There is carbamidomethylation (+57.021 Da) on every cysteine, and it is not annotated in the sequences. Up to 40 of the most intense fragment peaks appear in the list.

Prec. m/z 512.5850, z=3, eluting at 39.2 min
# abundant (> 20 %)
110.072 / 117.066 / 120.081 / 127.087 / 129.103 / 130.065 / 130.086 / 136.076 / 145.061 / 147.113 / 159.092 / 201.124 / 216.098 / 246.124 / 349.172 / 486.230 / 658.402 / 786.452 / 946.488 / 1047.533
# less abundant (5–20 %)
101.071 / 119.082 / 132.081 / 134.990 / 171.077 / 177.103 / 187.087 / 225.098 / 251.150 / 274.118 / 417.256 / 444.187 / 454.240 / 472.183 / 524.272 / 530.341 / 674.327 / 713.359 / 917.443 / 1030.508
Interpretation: SGASWTCQQLRNK
Reliability: confident, 99%
PTMs: only the fixed ones
Chemical formula: C63H102N22O21S
Calculated mass: 1534.7311 Da
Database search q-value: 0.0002
Organism: Mus musculus
Stretches of unproven order: S1-G2, S4-W5, R11-N12
Fragment matches: 147.113 -> y1, 417.256 -> y3, 530.341 -> y4, 658.402 -> y5, 786.452 -> y6, 946.488 -> y7, 1047.533 -> y8, 524.272 -> y8++, 145.061 -> b2, 216.098 -> b3, 129.103 -> y1-H2O, 130.086 -> y1-NH3, 1030.508 -> y8-NH3, 117.066 -> a2, 101.071 -> imm Q, 159.092 -> imm W

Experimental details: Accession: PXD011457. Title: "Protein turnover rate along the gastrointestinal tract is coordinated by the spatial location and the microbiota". Sample origin: Mus musculus. Conditions of this sample: fraction: SAX fraction pH 11. Digestion was done with trypsin. The spectra were recorded with HCD fragmentation.